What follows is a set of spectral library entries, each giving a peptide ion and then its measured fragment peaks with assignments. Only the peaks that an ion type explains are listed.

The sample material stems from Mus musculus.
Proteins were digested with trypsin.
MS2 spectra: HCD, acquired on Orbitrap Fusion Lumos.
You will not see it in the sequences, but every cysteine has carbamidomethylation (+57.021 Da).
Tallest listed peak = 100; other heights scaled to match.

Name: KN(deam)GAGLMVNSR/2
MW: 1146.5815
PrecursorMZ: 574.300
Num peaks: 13
226.1170 11 b2-H2O
244.1304 17 b2
372.1873 7 b4
565.2947 47 prec-H2O^2
565.7877 46 prec-NH3^2
606.3041 17 y5
719.3854 6 y6
755.3719 5 b8-NH3
776.4116 21 y7
847.4352 12 y8
904.4683 66 y9
1001.4773 7 y10-H2O
1019.4966 100 y10
Estimated probability: 99%